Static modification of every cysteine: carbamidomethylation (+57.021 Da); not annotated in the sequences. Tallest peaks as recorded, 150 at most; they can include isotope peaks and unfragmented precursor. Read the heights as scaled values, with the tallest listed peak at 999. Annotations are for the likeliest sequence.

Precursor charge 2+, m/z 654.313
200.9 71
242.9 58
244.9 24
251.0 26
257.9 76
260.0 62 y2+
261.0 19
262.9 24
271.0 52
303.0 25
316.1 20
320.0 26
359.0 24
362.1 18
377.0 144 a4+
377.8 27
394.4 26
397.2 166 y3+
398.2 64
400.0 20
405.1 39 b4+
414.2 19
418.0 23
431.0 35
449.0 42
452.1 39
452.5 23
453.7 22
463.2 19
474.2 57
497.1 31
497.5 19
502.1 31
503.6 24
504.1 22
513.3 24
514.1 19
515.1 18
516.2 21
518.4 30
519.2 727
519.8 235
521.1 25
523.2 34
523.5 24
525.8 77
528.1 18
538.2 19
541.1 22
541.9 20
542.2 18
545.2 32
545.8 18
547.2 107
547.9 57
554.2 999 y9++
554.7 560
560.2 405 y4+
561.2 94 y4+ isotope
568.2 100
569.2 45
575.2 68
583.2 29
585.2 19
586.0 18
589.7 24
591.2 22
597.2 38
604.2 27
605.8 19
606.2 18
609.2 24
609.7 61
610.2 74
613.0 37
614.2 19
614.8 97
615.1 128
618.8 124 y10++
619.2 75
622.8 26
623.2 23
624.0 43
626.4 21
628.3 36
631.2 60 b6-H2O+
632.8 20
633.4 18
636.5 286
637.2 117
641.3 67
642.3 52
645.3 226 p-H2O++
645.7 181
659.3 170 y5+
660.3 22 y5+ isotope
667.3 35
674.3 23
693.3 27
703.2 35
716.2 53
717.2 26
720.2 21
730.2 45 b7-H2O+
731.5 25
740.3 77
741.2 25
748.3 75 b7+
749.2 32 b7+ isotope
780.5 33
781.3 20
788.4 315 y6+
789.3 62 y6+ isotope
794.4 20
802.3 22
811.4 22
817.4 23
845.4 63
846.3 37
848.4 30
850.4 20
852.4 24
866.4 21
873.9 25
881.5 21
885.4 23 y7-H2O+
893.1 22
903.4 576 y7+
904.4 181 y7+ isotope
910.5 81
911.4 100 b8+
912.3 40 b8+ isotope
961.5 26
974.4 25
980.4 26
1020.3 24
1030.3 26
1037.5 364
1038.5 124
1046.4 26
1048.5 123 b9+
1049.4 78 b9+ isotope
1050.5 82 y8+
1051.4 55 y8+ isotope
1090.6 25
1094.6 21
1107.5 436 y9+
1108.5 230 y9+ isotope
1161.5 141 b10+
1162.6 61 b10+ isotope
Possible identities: {"AEGFDEVYHLK": "99%"}
Elemental formula: C60H86N14O19

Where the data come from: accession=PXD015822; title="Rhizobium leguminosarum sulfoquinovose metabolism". The specimen is from Rhizobium cf. leguminosarum. The sample: material: whole cell lysate; treatment: sulfoquinovose. Proteins were subjected to digestion with trypsin. Data were collected with CID fragmentation on LTQ Orbitrap Elite. Expect fragment mass errors of up to 0.5 m/z.